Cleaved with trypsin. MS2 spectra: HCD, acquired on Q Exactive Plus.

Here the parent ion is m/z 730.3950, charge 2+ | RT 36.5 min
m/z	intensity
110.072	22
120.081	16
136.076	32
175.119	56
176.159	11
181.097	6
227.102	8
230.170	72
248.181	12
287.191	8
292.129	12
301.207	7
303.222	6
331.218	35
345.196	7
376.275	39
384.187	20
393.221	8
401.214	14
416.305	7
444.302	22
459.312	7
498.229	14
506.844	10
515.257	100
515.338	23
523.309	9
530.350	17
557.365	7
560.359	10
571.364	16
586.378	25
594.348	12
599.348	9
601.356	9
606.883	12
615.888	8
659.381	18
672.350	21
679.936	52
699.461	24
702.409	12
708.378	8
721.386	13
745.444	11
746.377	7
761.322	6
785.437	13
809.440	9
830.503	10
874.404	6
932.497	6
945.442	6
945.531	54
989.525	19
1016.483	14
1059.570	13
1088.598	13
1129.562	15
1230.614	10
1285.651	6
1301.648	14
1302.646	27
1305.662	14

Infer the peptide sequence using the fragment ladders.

A precursor at m/z 730.3950 with charge 2+ means a neutral mass of 1458.775 Da.

The y-ion series, read from the C-terminus, with a start of 19.018 (water plus a proton):
y1 175.119: +156.101 = R
y3 401.214: +226.095 = tentatively E + P, order unknown
y4 515.257: +114.043 = N
y6 761.322: +246.065 = tentatively D + M, order unknown
y7 874.404: +113.082 = L/I
y8 945.442: +71.038 = A
y9 1016.483: +71.041 = A
y10 1129.562: +113.079 = L/I
Difference between MH+ and the last y ion: 330.22 = T with the terminal +229.16

From a start of one proton (1.007), the b ions read from the N-terminal end:
b1 331.218: +330.211 = T with the terminal +229.16
b2 444.302: +113.084 = L/I
b3 515.338: +71.036 = A
b4 586.378: +71.040 = A
b5 699.461: +113.083 = L/I
b6 830.503: +131.042 = M
b7 945.531: +115.028 = D
b8 1059.570: +114.039 = N
b10 1285.651: +226.081 = tentatively E + P, order unknown
From the last b ion up to MH+ less water: 156.12 = R

Putting the steps together: (+229.16)-TLAALMDN<226.081>R. This is not a full sequence. Read L as L or I.

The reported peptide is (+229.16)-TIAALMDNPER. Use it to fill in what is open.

PE weighs 226.095, for the gap of 226.081.
Peptide mass: 1458.770 Da (calculated).

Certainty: almost certain
Annotated peaks: y1 175.119, int(PE) 227.102, whole tag 230.170, a1 303.222, b1 331.218, y3-NH3 384.187, y3 401.214, a2 416.305, b2 444.302, y4-NH3 498.229, y4 515.257, b3 515.338, b4 586.378, b5 699.461, precursor-H2O++ 721.386, y6 761.322, b6 830.503, y7 874.404, y8 945.442, b7 945.531, y9 1016.483, b8 1059.570, y10 1129.562, b10 1285.651